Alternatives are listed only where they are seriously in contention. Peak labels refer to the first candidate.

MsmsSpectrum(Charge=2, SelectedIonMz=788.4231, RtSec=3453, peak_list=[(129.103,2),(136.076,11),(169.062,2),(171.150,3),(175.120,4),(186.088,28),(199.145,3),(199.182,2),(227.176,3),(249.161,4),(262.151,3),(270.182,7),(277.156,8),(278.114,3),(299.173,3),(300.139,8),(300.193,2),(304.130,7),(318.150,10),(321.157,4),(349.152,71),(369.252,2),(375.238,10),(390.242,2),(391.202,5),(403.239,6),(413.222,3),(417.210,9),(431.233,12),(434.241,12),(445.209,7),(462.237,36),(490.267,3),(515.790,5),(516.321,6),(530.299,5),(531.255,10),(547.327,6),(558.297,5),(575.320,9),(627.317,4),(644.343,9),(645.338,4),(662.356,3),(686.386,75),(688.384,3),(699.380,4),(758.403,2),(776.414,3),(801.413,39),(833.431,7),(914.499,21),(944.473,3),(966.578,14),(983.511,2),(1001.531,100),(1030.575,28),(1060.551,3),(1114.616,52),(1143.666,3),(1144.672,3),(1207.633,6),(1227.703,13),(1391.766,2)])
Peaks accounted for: y(1) at 175.120, y(2) at 262.151, y(3) at 375.238, y(4) at 490.267, y(6) at 686.386, y(7) at 801.413, y(8) at 914.499, y(9) at 1001.531, y(10) at 1114.616, y(11) at 1227.703, b(2) at 186.088, b(3) at 349.152, b(4) at 462.237, b(5) at 575.320, b(6) at 662.356, y(9)-H2O at 983.511, b(2)-NH3 at 169.062, b(4)-NH3 at 445.209, b(5)-NH3 at 558.297, b(6)-H2O at 644.343, a(3) at 321.157, a(4) at 434.241, a(5) at 547.327, int LI-CO at 199.182, int LI at 227.176, int YL-CO at 249.161, int YL at 277.156, int NY at 278.114, int YLI at 390.242, int NYL at 391.202, Y immonium at 136.076
Suggested sequence: ANYLISIDPVDLSR
How sure: 99%
Also possible: n/a
Molecular formula: C70H114N18O23
Calculated mass: 1574.8304 Da
Precursor error: +0.8 ppm
Explained intensity: 74%
Source protein: Tubby-related protein 3 (TULP3, O75386)
Protein positions: 247-260
Neutral mass: 1574.832 Da
Order not fixed by the main ion series: A1-N2, P9-V10

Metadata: Taxonomy: Homo sapiens. Fragmentation technique: HCD.